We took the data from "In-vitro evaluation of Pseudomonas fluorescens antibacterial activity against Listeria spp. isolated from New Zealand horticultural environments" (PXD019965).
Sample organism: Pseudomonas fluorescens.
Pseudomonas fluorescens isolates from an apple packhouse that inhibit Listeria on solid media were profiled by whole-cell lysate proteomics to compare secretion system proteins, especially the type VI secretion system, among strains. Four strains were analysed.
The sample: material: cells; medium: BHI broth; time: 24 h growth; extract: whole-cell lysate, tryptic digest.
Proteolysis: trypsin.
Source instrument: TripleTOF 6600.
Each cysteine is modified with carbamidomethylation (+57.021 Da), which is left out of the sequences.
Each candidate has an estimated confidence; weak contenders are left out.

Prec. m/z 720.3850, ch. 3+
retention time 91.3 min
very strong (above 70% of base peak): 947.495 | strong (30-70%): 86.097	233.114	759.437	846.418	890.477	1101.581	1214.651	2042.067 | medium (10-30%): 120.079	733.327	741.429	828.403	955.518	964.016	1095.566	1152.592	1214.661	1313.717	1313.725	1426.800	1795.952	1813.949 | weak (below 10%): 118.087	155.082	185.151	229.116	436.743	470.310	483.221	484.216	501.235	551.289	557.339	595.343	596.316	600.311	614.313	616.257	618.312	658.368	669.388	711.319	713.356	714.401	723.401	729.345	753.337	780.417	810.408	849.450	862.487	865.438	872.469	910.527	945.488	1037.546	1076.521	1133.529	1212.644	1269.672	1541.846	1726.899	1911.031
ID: RVTLSTTMGPGLVIDQGSLDV
Conf.: 99%
Modified residues: none
Chemical formula: C92H159N25O32S
Calculated mass: 2158.1304 Da
Error: +1.3 ppm
Intensity explained: 76%
Bond coverage: 14 of 20
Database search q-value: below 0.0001
Species: Pseudomonas fluorescens
Precursor neutral mass: 2158.133 Da
Fragment annotation:
- 86.097: imm. L/I
- 118.087: y1
- 120.079: b2-NH3²⁺
- 155.082: internal GP
- 233.114: y2
- 436.743: b8-H2O²⁺
- 470.310: b4
- 551.289: b11²⁺
- 557.339: b5
- 595.343: internal PGLVID
- 618.312: y6
- 733.327: y7
- 741.429: b7-H2O
- 759.437: b7
- 828.403: y8-H2O
- 846.418: y8
- 862.487: a8
- 872.469: b8-H2O
- 890.477: b8
- 945.488: y9
- 947.495: b9
- 955.518: b19-NH3²⁺
- 964.016: b19²⁺
- 1101.581: b11
- 1212.644: y12
- 1214.661: b12
- 1269.672: y13
- 1313.725: b13
- 1426.800: b14
- 1541.846: b15
- 1726.899: b17
- 1795.952: b18-H2O
- 1813.949: b18
- 2042.067: b20